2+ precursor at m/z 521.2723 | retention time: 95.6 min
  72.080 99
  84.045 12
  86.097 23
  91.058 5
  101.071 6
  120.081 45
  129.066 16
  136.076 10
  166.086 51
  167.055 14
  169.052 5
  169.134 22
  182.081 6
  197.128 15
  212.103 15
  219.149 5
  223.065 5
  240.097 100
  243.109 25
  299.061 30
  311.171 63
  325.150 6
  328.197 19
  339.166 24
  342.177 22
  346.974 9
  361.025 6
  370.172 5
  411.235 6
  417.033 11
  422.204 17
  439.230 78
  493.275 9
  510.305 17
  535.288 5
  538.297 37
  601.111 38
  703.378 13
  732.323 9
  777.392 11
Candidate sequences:
1. (-17.03)-QQVPVNQVF (confidence 99%)
Modified residues: cyclisation to pyroglutamate on the N-terminus; Formula: C48H72N12O14; Intensity explained: 71%; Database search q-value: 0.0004; Protein: Large ribosomal subunit protein uL3 (RPL3, P39023); Position in protein: 203-211; Taxon: Homo sapiens; Measured neutral mass: 1040.530 Da; Residues whose order the peaks leave open: Q1-Q2, P4-V5, N6-Q7
Fragment annotation:
* 240.097 = b2
* 72.080 = imm V
* 439.230 = internal-PVNQ
* 311.171 = a3
* 166.086 = y1
* 120.081 = imm F
* 538.297 = internal-PVNQV
* 243.109 = internal-NQ
* 339.166 = b3
* 169.134 = internal-VP-28
* 342.177 = internal-VNQ
* 197.128 = internal-VP
* 212.103 = a2
* 703.378 = y6
* 84.045 = a1
* 777.392 = b7
* 101.071 = imm Q
* 535.288 = b5

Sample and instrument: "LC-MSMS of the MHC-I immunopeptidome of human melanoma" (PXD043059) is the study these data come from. The sample analysed here came from Homo sapiens. Experimental condition: extract: MHC class I immunoprecipitated peptides. A protease was not used on the sample before the peptides were measured. The spectra were recorded on orbitrap.